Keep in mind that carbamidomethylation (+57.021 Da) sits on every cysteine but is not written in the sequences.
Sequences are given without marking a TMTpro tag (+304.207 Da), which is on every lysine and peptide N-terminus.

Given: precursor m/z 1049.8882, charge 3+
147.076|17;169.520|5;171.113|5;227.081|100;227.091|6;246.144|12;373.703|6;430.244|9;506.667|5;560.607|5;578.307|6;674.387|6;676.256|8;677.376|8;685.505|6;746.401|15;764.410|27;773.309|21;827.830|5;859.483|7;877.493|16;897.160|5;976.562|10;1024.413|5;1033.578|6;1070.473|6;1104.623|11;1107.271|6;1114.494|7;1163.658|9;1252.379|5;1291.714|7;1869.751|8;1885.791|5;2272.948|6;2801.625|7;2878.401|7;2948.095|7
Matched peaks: y1 at 147.076, y2 at 246.144, b3 at 578.307, b4 at 677.376, b5-H2O at 746.401, b5 at 764.410, b6-H2O at 859.483, b6 at 877.493, b7 at 976.562, b8 at 1033.578, b9 at 1104.623
Putative peptide: EGSVSIVGAVSPPGGDFSDPVTSATLGIVQ [probable, 90%]
Calculated mass: 3146.6308 Da
Error: +3.8 ppm
Matched intensity: 33%
Bond coverage: 9 of 29
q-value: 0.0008
Protein match: V-type proton ATPase catalytic subunit A (Atp6v1a, A0A1W2Q641)
Residues: 447-476

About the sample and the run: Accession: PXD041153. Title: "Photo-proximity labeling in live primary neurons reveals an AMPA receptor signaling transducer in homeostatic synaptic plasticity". The sample is from Rattus norvegicus. Protein cleavage by trypsin. Tandem mass spectra were obtained on Orbitrap Exploris 480. Fragments with a clear isotope pattern were recalculated as singly charged ions.